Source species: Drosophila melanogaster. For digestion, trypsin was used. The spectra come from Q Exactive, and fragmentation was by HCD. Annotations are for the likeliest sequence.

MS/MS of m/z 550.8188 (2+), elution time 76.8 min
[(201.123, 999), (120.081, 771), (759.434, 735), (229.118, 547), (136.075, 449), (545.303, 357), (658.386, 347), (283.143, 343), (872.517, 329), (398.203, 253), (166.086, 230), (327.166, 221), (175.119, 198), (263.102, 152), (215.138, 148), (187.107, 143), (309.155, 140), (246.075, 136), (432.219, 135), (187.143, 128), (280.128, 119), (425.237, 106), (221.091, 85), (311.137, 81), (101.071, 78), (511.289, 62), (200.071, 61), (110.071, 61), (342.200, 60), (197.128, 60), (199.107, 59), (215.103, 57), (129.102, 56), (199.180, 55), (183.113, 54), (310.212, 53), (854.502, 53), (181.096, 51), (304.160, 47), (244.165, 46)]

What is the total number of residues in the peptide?
A total of 9 residues.

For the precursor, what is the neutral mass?
Computed: 1099.623 Da. Method: (m/z − 1.00728) × 2.

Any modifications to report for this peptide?
No modification to report.

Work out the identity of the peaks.
m/z 101.071: Q immonium
m/z 175.119: y(1)
m/z 187.143: LT-CO internal
m/z 197.128: LT-H2O internal
m/z 201.123: a(2)
m/z 215.138: LT internal
m/z 229.118: b(2)
m/z 304.160: y(2)
m/z 342.200: b(3)
m/z 425.237: b(4)-H2O
m/z 432.219: y(3)
m/z 545.303: y(4)
m/z 658.386: y(5)
m/z 759.434: y(6)
m/z 854.502: y(7)-H2O
m/z 872.517: y(7)

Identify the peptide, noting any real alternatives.
DLLTLLQER
Confidence: 0.99